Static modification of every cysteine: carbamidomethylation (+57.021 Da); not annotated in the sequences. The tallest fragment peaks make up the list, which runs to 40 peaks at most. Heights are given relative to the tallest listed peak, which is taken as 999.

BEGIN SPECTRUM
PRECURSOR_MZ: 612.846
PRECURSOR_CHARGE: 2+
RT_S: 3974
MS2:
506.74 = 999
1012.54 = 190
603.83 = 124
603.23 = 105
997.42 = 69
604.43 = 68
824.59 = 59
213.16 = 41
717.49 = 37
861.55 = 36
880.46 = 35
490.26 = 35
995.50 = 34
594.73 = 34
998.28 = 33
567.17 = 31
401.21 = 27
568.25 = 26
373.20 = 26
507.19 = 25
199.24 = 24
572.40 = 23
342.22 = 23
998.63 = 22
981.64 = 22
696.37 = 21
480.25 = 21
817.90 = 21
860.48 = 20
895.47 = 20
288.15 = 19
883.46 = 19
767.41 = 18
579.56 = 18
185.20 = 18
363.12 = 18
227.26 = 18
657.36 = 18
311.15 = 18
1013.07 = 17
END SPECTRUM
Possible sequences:
1. VIPDEVQVAVR, 80%
2. other, 20%
Measured neutral mass: 1223.677 Da
Labelled peaks: y9 2+ 506.74, y9 1012.54, parent-H2O 2+ 603.83, b2 213.16, b8 880.46, y9-NH3 995.50, y5 572.40, a2 185.20

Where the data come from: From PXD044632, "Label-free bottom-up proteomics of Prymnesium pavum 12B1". The sample material stems from Prymnesium parvum. Peptides were generated by digestion with trypsin. Instrument = Orbitrap Fusion; fragmentation = CID. Fragment tolerance: 0.5 m/z.